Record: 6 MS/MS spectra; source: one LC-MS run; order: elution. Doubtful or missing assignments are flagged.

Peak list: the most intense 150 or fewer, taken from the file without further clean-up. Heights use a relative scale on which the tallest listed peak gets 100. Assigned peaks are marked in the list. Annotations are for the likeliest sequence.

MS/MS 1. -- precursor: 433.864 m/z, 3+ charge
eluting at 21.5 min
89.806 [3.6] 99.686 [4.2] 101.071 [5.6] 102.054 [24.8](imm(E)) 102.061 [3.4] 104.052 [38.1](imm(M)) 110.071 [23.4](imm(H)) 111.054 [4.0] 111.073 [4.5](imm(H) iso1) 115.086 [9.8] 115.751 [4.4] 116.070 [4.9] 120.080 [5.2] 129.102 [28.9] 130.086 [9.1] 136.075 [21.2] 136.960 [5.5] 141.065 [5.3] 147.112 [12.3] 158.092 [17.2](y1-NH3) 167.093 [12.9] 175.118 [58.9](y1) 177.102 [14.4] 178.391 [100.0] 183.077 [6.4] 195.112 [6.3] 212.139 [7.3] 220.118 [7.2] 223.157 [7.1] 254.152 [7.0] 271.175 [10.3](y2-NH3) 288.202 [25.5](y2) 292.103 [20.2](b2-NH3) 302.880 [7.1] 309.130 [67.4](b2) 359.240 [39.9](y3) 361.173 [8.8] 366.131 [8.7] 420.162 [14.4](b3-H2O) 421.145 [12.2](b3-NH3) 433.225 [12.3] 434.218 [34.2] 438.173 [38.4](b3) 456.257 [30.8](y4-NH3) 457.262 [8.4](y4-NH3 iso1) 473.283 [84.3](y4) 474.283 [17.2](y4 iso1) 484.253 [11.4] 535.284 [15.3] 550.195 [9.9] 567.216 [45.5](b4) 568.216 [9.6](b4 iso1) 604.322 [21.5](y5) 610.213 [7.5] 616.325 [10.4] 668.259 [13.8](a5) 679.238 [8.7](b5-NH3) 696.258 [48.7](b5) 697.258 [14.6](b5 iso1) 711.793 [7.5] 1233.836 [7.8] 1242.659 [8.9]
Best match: [Carbamidomethyl]-NHEEEMNALR (confidence 0.40) / NH[Carbamidomethyl]EEEMNALR (confidence 0.30)
The peaks do not settle the modification site.
Measured neutral mass: 1298.570 Da

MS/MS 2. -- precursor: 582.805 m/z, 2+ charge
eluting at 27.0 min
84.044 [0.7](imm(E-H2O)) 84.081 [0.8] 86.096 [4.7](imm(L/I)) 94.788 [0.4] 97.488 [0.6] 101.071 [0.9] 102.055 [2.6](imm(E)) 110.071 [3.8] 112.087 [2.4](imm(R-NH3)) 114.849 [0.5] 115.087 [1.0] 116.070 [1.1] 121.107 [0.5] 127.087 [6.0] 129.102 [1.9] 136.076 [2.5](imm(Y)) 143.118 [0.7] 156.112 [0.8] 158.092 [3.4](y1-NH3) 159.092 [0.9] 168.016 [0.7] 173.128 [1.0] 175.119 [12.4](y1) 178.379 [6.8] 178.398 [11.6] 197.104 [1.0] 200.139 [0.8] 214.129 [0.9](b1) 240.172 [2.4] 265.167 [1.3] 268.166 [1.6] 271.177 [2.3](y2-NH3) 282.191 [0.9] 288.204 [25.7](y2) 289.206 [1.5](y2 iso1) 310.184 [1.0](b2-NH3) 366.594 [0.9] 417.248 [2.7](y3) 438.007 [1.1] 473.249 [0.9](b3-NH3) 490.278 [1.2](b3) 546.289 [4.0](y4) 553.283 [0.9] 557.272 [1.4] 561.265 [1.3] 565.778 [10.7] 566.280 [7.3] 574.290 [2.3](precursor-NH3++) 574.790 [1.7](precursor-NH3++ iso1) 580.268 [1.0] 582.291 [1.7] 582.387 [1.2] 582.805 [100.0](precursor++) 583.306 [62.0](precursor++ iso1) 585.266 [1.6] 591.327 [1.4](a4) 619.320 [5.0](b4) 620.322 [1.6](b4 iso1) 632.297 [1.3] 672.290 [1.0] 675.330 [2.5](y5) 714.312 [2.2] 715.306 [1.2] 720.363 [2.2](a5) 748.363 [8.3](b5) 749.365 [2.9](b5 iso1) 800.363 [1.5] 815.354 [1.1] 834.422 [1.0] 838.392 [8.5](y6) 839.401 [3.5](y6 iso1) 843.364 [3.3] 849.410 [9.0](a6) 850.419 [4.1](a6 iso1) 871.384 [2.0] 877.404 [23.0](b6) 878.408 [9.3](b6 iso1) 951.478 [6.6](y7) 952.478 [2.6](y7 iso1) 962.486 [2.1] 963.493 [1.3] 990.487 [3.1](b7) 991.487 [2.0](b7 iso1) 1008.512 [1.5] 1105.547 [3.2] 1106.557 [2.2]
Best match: [Carbamidomethyl]-RLYEEEIR (confidence 0.90)
Formula: C50H81N15O17
Explained intensity: 76%
Backbone bonds with an ion: 7 of 7
Measured neutral mass: 1163.595 Da

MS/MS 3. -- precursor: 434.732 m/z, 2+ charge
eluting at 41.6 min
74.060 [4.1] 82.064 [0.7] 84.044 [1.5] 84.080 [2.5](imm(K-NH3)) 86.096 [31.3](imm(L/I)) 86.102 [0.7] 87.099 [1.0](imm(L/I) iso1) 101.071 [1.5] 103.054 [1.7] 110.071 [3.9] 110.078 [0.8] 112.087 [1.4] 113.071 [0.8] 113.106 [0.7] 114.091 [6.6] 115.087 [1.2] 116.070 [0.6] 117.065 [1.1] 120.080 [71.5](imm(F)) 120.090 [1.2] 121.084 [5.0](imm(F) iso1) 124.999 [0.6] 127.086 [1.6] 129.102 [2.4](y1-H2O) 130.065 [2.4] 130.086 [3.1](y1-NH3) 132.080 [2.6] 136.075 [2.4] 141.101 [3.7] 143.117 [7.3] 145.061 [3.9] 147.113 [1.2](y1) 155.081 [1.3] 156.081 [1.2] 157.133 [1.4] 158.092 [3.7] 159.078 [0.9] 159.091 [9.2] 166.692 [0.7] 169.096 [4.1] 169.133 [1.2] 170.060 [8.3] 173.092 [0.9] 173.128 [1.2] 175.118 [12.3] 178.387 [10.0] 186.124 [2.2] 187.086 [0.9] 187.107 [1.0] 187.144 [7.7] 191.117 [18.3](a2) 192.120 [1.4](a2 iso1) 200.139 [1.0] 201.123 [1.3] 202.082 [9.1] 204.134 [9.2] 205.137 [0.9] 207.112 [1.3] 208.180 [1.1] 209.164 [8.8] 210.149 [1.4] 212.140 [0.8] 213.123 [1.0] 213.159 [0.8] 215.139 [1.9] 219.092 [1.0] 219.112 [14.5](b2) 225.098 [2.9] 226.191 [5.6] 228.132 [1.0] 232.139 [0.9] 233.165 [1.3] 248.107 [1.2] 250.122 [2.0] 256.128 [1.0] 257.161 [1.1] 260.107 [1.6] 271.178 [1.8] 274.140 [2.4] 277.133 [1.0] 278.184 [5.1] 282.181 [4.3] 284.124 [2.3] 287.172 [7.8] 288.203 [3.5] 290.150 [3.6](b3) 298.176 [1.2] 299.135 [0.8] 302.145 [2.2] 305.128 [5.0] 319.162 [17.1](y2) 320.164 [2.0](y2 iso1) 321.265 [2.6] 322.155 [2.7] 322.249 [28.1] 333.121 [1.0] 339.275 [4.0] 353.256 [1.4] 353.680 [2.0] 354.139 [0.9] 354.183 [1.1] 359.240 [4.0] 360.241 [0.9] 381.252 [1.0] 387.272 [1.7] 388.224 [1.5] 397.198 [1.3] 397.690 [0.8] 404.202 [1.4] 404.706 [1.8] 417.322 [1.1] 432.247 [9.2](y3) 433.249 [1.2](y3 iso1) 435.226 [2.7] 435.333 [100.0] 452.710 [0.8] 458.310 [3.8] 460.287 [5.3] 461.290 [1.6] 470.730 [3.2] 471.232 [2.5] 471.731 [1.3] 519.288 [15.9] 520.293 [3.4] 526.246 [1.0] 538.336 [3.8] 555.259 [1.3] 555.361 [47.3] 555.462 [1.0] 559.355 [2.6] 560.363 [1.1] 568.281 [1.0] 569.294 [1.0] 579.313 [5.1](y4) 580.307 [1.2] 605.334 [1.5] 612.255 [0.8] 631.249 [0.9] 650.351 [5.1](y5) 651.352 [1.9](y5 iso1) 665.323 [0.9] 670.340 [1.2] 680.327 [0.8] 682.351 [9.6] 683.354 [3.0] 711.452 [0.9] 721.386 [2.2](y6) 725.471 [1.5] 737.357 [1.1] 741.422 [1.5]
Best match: FAAFID[Carbamidomethyl]K (confidence 0.65) / FAAFIDK[Carbamidomethyl] (confidence 0.05)
The peaks do not settle the modification site.
Measured neutral mass: 867.449 Da

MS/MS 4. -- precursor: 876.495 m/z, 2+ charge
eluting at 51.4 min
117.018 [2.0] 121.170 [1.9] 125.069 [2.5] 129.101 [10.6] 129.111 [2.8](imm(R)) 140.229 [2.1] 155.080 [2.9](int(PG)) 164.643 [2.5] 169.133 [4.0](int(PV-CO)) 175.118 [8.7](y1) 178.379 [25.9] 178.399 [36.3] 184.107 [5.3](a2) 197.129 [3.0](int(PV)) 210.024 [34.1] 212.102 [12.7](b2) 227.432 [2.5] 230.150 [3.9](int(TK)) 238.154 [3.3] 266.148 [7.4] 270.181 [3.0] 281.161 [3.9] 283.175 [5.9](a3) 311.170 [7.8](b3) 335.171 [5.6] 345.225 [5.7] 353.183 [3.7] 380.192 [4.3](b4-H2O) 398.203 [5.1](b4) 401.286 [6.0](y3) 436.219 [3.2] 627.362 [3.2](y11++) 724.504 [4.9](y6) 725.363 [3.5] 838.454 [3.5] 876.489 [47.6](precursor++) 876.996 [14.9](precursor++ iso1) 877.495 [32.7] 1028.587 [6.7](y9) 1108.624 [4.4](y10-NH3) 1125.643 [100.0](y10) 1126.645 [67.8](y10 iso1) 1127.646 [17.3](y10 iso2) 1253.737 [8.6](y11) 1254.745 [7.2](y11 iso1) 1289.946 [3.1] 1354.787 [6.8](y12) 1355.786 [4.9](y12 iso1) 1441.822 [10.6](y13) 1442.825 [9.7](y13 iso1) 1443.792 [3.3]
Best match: [Carbamidomethyl]-GPVSTKPGSC[Carbamidomethyl]PIILIR (confidence 0.70)
Measured neutral mass: 1750.975 Da

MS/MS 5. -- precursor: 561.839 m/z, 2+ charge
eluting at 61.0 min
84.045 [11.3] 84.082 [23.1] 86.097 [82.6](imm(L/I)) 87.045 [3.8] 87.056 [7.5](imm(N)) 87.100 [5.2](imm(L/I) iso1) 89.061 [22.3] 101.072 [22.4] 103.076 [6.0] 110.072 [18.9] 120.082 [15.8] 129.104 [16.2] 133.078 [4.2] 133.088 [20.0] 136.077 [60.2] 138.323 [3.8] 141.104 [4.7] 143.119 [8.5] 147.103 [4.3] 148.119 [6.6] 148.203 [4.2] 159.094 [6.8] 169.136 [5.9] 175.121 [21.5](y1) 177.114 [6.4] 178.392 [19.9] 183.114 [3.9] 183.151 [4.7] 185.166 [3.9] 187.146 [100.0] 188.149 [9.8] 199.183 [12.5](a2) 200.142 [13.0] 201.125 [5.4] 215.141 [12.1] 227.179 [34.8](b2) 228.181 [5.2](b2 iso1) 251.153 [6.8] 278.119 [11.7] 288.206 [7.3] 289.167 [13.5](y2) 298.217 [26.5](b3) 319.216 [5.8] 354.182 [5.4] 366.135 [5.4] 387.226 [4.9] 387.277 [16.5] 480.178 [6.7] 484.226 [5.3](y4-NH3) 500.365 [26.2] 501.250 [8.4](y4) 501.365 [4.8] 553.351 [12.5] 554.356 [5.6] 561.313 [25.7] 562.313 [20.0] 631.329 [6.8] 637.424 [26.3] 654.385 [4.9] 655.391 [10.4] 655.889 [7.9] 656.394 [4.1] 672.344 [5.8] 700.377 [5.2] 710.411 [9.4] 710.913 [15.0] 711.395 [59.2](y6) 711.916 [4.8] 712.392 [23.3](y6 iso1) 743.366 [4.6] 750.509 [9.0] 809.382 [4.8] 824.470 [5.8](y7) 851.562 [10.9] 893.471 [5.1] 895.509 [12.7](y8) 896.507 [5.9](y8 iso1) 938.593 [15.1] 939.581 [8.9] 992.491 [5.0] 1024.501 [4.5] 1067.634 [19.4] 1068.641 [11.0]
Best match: LLAIPIPDNR with an M+1 precursor (confidence 0.99)
Formula: C51H88N14O14
Explained intensity: 29%
Backbone bonds with an ion: 6 of 9
Measured neutral mass: 1121.663 Da (M+1 peak)

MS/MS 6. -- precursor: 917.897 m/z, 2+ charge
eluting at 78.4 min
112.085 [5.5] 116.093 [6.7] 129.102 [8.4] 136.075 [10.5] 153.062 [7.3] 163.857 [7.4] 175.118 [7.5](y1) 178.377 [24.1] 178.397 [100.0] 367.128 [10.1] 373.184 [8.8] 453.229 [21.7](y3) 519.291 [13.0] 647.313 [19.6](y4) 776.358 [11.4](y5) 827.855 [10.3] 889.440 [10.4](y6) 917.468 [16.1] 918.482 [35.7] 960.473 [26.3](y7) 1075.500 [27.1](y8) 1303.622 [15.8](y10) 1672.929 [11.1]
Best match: EGSEEDLDALEH[Carbamidomethyl]MFR (confidence 0.75)
Measured neutral mass: 1833.779 Da

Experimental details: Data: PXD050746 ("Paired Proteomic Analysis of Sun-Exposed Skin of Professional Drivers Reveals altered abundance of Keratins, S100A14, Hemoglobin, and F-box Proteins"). The sample was sourced from Homo sapiens. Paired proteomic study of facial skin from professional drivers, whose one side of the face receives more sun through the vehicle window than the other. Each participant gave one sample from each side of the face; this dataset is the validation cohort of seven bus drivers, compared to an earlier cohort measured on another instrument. Experimental condition: material: facial skin (microdermabrasion sample). Digestion enzyme: trypsin. Acquisition: HCD on Orbitrap Fusion Lumos.